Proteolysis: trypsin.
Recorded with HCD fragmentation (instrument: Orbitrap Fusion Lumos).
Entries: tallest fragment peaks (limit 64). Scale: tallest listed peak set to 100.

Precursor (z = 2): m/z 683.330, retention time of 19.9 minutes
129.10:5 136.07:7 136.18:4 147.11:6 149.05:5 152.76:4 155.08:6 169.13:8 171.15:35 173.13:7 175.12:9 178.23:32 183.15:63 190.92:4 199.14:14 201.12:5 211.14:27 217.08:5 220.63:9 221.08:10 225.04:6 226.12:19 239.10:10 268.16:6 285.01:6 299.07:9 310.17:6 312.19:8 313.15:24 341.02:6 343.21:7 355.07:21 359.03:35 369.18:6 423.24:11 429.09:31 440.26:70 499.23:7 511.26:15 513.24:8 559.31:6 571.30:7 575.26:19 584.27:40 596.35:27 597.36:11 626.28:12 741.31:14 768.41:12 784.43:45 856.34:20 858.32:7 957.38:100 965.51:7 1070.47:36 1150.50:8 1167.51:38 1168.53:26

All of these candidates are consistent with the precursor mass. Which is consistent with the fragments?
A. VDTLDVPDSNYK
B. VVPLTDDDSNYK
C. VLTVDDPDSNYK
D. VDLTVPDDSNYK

The peptide is VVPLTDDDSNYK (B). Tally of matched b and y ions: 4 for A, 11 for B, 4 for C and 5 for D.

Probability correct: 99%
Assignments: 147.11 = y1, 310.17 = y2, 511.26 = y4, 626.28 = y5, 741.31 = y6, 856.34 = y7, 957.38 = y8, 1070.47 = y9, 1167.51 = y10, 584.27 = y10++, 199.14 = b2, 129.10 = y1-H2O, 1150.50 = y10-NH3, 575.26 = y10-H2O++, 171.15 = a2, 136.07 = imm(Y)